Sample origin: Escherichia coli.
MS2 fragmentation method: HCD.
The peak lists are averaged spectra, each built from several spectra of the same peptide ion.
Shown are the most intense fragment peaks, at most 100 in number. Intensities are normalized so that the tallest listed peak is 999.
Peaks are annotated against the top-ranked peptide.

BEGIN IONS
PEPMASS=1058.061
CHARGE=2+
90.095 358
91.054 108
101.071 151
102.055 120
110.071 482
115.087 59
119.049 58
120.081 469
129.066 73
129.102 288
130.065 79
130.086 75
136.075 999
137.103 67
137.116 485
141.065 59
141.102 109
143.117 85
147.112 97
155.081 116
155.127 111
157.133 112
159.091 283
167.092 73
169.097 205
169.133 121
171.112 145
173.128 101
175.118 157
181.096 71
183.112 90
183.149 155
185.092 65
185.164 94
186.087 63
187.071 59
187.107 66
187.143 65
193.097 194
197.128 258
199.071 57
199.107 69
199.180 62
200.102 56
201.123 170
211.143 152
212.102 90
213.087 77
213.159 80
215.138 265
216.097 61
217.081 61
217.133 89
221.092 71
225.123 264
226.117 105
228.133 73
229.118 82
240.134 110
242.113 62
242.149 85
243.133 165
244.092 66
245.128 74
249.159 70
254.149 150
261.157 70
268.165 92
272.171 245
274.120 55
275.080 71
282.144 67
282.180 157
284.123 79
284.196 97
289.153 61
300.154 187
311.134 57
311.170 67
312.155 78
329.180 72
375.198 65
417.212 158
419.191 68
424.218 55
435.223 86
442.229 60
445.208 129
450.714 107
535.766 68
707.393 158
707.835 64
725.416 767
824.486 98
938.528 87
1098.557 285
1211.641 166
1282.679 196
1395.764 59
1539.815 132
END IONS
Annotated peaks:
- 284.196: y2
- 725.416: y7
- 824.486: y8
- 938.528: y9
- 1098.557: y10
- 1211.641: y11
- 1282.679: y12
- 1395.764: y13
- 1539.815: y15
- 243.133: b2
- 300.154: b3
- 225.123: b2-H2O
- 282.144: b3-H2O
- 445.208: b4-H2O
- 102.055: a1
- 215.138: a2
- 242.113: PGS internal
- 254.149: VPG internal
- 311.170: NVP internal
- 329.180: GSLA internal
- 442.229: PGSSL internal
- 136.075: immonium Y
Proposed sequence: ELGYLGSLAIC[Carbamidomethyl]NVPGSSLVR[Label:13C(6)15N(4)] (prob. 99%)
Elemental formula: C86[13C]6H153N21[15N]4O29S | Calculated monoisotopic mass: 2114.1069 Da | Bond coverage: 11 of 19 | Source protein: Glutamine--fructose-6-phosphate aminotransferase [isomerizing] (glmS, P17169) | Protein positions: 365-384 | Taxon: Escherichia coli | Order not fixed by the main ion series: E1-L2, Y4-L5, G6-S7, P14-L18, V19-R20